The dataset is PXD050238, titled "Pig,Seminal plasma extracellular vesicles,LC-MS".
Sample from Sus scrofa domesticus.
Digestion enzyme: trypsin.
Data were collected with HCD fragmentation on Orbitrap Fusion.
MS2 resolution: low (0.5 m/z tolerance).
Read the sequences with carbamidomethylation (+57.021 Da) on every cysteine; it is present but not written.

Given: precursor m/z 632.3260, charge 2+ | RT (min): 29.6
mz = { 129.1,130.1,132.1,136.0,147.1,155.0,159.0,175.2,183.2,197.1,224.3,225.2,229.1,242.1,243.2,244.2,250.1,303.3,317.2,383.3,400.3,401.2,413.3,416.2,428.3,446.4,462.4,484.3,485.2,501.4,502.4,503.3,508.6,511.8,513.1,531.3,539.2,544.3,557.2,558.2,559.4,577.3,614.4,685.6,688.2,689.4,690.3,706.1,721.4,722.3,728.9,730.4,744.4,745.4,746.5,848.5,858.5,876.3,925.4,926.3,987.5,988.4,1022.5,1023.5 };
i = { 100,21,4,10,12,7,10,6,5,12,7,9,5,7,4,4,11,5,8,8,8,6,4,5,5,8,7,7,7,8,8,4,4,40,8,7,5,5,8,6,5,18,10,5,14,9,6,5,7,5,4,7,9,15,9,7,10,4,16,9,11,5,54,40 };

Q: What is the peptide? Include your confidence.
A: KIPGFCDEGLK [firm]

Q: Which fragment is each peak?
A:
m/z 129.1: y1-H2O
m/z 147.1: y1
m/z 224.3: b2-H2O
m/z 225.2: b2-NH3
m/z 317.2: y3
m/z 428.3: y4-H2O
m/z 446.4: y4
m/z 511.8: y9^2
m/z 544.3: y5-NH3
m/z 721.4: y6
m/z 925.4: y8
m/z 926.3: y8 isotope
m/z 987.5: b9-NH3
m/z 988.4: b9-NH3 isotope
m/z 1022.5: y9
m/z 1023.5: y9 isotope

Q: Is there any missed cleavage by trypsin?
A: 1 altogether: after K1.

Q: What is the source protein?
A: Serine incorporator 3 (SERINC3, A0A4X1TWA9), residues 67 to 77 (other genes whose proteins hold it: 7).

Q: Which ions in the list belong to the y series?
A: y1, y3, y4, y6, y8 and y9.